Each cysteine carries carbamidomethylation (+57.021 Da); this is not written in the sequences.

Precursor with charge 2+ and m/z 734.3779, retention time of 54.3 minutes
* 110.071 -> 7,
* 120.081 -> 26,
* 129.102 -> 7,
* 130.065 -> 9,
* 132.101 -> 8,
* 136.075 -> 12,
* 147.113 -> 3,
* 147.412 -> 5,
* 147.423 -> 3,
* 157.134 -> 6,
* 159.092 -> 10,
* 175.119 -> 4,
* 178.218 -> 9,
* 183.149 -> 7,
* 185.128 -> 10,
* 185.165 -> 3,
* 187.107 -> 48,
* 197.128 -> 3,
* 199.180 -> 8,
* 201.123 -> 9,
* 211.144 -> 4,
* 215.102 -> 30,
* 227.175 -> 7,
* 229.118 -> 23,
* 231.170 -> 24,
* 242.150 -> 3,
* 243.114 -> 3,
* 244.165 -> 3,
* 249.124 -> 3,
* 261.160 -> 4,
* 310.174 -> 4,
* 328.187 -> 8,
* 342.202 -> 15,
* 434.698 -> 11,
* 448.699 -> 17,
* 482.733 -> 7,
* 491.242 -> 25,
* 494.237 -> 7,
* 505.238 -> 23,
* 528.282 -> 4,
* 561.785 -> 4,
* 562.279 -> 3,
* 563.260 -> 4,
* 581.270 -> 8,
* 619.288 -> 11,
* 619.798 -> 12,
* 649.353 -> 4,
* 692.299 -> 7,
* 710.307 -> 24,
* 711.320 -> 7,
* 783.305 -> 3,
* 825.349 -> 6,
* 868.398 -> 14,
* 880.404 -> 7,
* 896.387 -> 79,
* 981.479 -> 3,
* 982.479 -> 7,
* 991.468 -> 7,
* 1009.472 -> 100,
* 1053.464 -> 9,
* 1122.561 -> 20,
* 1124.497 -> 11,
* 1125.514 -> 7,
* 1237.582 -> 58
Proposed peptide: IAGDHSEWLIDVL
Match confidence: confident
Formula: C67H102N16O21; Calculated monoisotopic mass: 1466.7405 Da; Precursor error: +0.5 ppm; Cleavages seen: 10 of 12; Measured neutral mass: 1466.741 Da; Specificity: one end was not made by the enzyme; Residues the ladder does not order: I1-A2, D4-H5
Fragment ions: imm H (110.071); y1+ (132.101); a2+ (157.134); imm W (159.092); b2+ (185.128); int DV-CO (187.107); int LI-CO (199.180); int ID-CO (201.123); int DV (215.102); int LI (227.175); int ID (229.118); y2+ (231.170); b3+ (242.150); y3-H2O+ (328.187); int LID (342.202); b8++ (448.699); b5+ (494.237); b9++ (505.238); int WLID (528.282); b10++ (561.785); b10++ iso1 (562.279); b6-H2O+ (563.260); b6+ (581.270); b11++ (619.288); b11++ iso1 (619.798); b7-H2O+ (692.299); b7+ (710.307); b7+ iso1 (711.320); a8+ (868.398); b8+ (896.387); a9+ (981.479); b9-H2O+ (991.468); b9+ (1009.472); b10+ (1122.561); b11+ (1237.582)

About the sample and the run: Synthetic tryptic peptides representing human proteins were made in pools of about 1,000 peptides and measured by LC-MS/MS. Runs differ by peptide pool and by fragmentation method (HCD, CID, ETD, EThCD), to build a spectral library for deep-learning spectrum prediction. Spectra were recorded on Orbitrap Fusion ETD using HCD fragmentation. Origin: chemical peptide synthesis.